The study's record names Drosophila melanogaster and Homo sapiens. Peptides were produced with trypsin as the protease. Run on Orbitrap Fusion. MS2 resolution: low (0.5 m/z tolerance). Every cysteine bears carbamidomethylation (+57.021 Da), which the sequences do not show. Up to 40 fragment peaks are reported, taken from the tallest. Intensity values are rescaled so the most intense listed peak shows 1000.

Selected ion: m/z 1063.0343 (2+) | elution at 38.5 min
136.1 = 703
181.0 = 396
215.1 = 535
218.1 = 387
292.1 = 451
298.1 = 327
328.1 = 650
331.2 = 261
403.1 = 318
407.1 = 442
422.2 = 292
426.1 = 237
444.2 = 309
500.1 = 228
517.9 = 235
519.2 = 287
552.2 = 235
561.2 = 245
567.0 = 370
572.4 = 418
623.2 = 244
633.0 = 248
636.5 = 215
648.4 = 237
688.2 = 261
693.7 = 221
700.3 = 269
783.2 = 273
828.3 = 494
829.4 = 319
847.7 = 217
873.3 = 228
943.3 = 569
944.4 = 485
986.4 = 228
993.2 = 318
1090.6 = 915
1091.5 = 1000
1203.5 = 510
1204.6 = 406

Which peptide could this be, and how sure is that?
YQDCLELLFDGAQQLIAK, probability 99%

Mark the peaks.
y2 (218.1) | b2 (292.1) | y3 (331.2) | b3 (407.1) | y4-H2O (426.1) | y4 (444.2) | b4 (567.0) | y5 (572.4) | y6 (700.3) | y8 (828.3) | y8 iso1 (829.4) | y9 (943.3) | y10 (1090.6) | y11 (1203.5) | y11 iso1 (1204.6)

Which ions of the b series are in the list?
b2, b3 and b4.

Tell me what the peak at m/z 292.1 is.
The signal at m/z 292.1 corresponds to b2, namely the first 2 residues (YQ), charge 1+.

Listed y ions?
y2, y3, y4, y5, y6, y8, y9, y10 and y11.

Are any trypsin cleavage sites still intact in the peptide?
None present.